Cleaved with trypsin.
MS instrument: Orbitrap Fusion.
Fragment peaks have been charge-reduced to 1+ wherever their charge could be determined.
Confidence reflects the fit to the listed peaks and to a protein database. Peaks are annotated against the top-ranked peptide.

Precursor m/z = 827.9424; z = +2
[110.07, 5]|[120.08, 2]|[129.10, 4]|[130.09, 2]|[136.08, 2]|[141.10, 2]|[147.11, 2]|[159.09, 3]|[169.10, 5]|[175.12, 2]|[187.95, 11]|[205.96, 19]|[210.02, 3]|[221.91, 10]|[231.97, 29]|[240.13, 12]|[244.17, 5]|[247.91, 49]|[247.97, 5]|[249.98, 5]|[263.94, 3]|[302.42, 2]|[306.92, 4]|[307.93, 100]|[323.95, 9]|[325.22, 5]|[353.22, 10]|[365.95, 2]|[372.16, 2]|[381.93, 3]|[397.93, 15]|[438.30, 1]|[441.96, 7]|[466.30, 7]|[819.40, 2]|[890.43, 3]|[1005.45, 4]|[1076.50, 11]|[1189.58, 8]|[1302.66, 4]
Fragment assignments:
m/z 175.12: y_1
m/z 819.40: y_8
m/z 890.43: y_9
m/z 1005.45: y_10
m/z 1076.50: y_11
m/z 1189.58: y_12
m/z 1302.66: y_13
m/z 169.10: b_2
m/z 240.13: b_3
m/z 353.22: b_4
m/z 466.30: b_5
m/z 141.10: a_2
m/z 325.22: a_4
Putative IDs:
1. PAALLLADATAQGAESR 0.99
PTMs: none | Formula: C70H119N21O25 | Calculated mass: 1653.8686 Da | Error: +1.0 ppm | Share of listed intensity explained: 20% | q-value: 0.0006 | Observed mass: 1653.870 Da | Order not fixed by the main ion series: P1-A2, T10-S16